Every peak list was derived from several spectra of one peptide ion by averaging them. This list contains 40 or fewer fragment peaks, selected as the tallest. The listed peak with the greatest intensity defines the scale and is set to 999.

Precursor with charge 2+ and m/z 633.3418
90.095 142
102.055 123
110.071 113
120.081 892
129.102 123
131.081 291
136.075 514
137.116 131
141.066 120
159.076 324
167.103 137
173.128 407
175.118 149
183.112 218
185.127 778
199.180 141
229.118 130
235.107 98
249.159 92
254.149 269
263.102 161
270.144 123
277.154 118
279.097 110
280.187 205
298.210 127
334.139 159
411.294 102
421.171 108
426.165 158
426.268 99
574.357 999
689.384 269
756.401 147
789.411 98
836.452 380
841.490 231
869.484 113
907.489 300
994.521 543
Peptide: ASLSAFDYLIR[+10.0083]
Match confidence: 99%
Mods: a heavy SILAC label on R11
Elemental formula: C52[13C]6H90N10[15N]4O17
Calculated monoisotopic mass: 1264.6691 Da
Explained intensity: 71%
Bonds covered: 9 of 10
Residues whose order the peaks leave open: A1-S2
Peak assignments:
90.095 142 unknown
102.055 123 unknown
110.071 113 unknown
120.081 892 imm. F
129.102 123 unknown
131.081 291 a2
136.075 514 imm. Y
137.116 131 unknown
141.066 120 b2-H2O
159.076 324 b2
167.103 137 unknown
173.128 407 unknown
175.118 149 unknown
183.112 218 unknown
185.127 778 y1
199.180 141 unknown
229.118 130 unknown
235.107 98 FD-CO internal
249.159 92 YL-CO internal
254.149 269 b3-H2O
263.102 161 FD internal
270.144 123 unknown
277.154 118 YL internal
279.097 110 DY internal
280.187 205 unknown
298.210 127 y2
334.139 159 AFD internal
411.294 102 y3
421.171 108 SAFD internal
426.165 158 FDY internal
426.268 99 unknown
574.357 999 y4
689.384 269 y5
756.401 147 unknown
789.411 98 unknown
836.452 380 y6
841.490 231 unknown
869.484 113 unknown
907.489 300 y7
994.521 543 y8

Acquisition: Species sampled: Escherichia coli. Which fragmentation method? HCD.